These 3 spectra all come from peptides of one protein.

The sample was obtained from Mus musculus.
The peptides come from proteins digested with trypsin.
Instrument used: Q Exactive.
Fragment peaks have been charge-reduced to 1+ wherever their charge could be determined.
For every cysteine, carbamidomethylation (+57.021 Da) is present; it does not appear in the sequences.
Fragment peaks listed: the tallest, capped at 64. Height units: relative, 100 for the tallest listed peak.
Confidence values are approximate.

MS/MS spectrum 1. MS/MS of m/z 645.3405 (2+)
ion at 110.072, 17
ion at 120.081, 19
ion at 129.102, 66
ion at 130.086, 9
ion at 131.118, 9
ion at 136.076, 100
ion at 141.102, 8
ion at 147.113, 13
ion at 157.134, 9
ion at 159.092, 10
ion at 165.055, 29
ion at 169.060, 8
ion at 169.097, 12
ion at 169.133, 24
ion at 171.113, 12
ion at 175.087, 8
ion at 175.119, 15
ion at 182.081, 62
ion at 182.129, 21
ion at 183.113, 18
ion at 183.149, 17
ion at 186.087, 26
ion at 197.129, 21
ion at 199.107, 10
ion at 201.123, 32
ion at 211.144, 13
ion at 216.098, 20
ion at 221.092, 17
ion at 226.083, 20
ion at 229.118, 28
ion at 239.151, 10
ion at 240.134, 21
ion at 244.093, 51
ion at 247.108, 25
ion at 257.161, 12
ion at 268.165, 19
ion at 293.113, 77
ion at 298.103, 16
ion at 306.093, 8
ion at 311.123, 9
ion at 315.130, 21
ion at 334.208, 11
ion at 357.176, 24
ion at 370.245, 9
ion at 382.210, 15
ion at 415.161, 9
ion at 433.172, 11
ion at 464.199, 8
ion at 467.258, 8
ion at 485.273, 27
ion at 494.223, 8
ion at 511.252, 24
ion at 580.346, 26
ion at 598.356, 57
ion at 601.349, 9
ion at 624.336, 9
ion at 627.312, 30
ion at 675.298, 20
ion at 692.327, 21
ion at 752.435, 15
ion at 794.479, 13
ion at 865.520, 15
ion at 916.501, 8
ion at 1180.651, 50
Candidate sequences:
1. LDQKLPVANEY (99%)
Assigned peaks:
* 136.076 = Y immonium
* 182.081 = y1
* 201.123 = a2
* 229.118 = b2
* 268.165 = internal-PVA
* 293.113 = y2-H2O
* 311.123 = y2
* 315.130 = internal-ANE
* 357.176 = b3
* 370.245 = internal-QKL
* 382.210 = internal-PVAN
* 467.258 = y8++
* 485.273 = b4
* 511.252 = internal-PVANE
* 580.346 = b5-H2O
* 598.356 = b5
* 675.298 = y6-NH3
* 692.327 = y6
* 794.479 = b7
* 865.520 = b8

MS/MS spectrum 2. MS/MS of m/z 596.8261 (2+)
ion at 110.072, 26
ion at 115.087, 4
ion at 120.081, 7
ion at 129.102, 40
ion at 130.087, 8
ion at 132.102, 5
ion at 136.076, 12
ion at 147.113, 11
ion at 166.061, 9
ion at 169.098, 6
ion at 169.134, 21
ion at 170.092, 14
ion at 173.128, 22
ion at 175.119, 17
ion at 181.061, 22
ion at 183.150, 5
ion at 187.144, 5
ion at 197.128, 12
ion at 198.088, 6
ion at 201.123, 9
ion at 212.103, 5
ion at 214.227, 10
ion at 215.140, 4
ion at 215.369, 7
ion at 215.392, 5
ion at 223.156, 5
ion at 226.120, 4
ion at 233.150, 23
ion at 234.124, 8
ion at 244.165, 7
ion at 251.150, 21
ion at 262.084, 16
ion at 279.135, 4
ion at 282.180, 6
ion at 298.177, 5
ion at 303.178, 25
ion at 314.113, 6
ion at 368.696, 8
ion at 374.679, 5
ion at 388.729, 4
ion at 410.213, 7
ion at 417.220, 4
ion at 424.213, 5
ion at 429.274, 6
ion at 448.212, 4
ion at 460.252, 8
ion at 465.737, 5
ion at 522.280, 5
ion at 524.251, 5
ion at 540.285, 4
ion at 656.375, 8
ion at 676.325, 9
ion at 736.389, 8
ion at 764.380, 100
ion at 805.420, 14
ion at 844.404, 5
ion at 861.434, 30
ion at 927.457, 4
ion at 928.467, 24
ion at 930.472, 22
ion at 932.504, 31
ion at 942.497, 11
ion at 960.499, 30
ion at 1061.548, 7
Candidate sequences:
1. LHDRNQPVTL (99%)
Assigned peaks:
* 110.072 = H immonium
* 132.102 = y1
* 215.140 = y2-H2O
* 223.156 = a2
* 233.150 = y2
* 251.150 = b2
* 298.177 = internal-PVT
* 429.274 = y4
* 522.280 = b4
* 540.285 = y9++
* 736.389 = a6
* 764.380 = b6
* 844.404 = b7-NH3
* 861.434 = b7
* 932.504 = a8
* 942.497 = y8
* 960.499 = b8
* 1061.548 = b9

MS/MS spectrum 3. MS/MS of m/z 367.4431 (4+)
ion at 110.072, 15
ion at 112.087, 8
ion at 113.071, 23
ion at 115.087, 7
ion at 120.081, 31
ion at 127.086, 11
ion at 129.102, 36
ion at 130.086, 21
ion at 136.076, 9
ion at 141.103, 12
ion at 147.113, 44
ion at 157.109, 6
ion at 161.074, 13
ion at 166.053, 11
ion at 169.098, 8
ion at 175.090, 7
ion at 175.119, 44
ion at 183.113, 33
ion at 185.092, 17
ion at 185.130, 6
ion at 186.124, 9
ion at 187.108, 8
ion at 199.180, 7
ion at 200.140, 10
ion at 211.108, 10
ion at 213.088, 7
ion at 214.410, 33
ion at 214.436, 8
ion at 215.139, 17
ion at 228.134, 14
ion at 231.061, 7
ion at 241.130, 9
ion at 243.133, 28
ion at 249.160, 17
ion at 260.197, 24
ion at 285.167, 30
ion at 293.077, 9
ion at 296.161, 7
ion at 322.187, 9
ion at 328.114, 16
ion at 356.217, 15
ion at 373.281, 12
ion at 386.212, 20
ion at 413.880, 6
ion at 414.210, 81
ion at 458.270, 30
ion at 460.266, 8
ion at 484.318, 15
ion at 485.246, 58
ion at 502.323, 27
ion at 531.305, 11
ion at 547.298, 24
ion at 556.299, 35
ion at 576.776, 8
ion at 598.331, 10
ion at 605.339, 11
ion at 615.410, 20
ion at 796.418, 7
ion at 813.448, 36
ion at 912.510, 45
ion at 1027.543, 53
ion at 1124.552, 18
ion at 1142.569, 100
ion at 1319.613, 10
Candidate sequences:
1. INPDDVTRPHFR (99%)
Assigned peaks:
* 110.072 = H immonium
* 112.087 = R-NH3 immonium
* 120.081 = F immonium
* 157.109 = y1-H2O
* 175.119 = y1
* 200.140 = a2
* 211.108 = b2-NH3
* 228.134 = b2
* 322.187 = y2
* 328.114 = internal-PDD
* 413.880 = y10+++
* 556.299 = y4
* 796.418 = y6-NH3
* 813.448 = y6
* 912.510 = y7
* 1027.543 = y8
* 1124.552 = y9-H2O
* 1142.569 = y9

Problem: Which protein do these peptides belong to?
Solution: Nucleotidyltransferase MB21D2 (Mb21d2, Q8C525).

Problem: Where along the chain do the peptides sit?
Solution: LDQKLPVANEY (13-23), LHDRNQPVTL (64-73), INPDDVTRPHFR (411-422).

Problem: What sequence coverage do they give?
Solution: The peptides include 33 of the 428 residues of the protein (8%).